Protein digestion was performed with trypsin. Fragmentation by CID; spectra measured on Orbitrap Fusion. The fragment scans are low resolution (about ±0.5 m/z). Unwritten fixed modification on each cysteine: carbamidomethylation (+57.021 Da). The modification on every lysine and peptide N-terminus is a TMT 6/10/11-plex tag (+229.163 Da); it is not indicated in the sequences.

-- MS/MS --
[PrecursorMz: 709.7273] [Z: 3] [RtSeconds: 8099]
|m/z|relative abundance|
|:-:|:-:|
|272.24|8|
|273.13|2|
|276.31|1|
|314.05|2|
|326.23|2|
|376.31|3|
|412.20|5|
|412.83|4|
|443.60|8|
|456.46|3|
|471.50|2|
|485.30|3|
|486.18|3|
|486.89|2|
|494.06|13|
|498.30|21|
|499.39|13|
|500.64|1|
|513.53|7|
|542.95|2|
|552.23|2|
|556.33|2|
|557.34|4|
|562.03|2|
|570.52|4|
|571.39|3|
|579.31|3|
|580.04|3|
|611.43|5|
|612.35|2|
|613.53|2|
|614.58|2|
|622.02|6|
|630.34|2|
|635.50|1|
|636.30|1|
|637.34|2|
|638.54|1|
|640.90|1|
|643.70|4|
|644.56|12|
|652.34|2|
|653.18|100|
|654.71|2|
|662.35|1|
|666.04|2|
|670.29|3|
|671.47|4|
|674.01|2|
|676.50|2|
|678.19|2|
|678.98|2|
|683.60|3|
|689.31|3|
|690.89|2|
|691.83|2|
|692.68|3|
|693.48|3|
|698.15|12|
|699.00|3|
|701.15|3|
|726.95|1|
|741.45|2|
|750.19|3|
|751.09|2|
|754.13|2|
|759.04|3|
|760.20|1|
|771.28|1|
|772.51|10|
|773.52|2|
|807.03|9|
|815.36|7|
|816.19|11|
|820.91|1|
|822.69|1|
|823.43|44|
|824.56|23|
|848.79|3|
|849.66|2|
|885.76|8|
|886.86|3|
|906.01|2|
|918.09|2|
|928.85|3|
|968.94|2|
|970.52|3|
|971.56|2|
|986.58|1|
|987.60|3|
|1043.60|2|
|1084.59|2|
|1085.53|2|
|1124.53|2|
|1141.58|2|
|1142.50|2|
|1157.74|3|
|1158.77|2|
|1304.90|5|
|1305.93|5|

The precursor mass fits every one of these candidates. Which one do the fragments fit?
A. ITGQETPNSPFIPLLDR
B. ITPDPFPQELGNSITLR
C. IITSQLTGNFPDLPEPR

C.

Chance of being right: 99%
Peak identities:
- 272.24: y2
- 456.46: b2
- 494.06: b7^2
- 498.30: y4
- 557.34: b3
- 611.43: y5
- 612.35: y5 iso1
- 622.02: y11^2
- 644.56: b4
- 653.18: b10^2
- 759.04: b12^2
- 772.51: b5
- 773.52: b5 iso1
- 823.43: y7
- 824.56: y7 iso1
- 885.76: b6
- 886.86: b6 iso1
- 970.52: y8
- 971.56: y8 iso1
- 1043.60: b8
- 1084.59: y9
- 1085.53: y9 iso1
- 1141.58: y10
- 1157.74: b9
- 1158.77: b9 iso1
- 1304.90: b10
- 1305.93: b10 iso1